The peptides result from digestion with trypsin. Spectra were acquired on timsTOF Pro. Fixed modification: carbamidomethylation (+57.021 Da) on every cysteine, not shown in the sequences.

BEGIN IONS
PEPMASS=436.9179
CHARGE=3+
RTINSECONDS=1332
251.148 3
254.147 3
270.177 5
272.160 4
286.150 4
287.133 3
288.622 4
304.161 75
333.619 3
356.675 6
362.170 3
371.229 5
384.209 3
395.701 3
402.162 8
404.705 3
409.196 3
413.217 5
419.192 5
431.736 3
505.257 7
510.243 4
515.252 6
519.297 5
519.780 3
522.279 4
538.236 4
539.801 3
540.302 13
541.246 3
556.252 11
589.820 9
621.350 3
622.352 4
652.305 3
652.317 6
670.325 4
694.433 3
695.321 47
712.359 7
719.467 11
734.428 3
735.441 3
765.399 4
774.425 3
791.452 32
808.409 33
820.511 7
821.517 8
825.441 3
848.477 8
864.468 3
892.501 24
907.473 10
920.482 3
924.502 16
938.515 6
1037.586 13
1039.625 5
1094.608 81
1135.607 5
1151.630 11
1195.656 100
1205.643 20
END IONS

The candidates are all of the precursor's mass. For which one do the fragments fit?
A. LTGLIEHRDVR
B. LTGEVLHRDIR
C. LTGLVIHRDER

Candidate C. Compare the matched b and y ions: 6 for A, 5 for B and 12 for C.

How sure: very strong
Labelled peaks:
251.148: internal IH
254.147: b3-18
272.160: b3
286.150: y2-18
287.133: y2-17
304.161: y2
356.675: y5^2
371.229: internal TGLV
402.162: y3-17
404.705: y6-17^2
409.196: internal HRD
413.217: y6^2
419.192: y3
519.297: y8^2
522.279: internal IHRD
538.236: internal HRDE
589.820: y10-17^2
695.321: y5-17
712.359: y5
808.409: y6-17
825.441: y6
907.473: y7-17
924.502: y7
1037.586: y8
1094.608: y9
1195.656: y10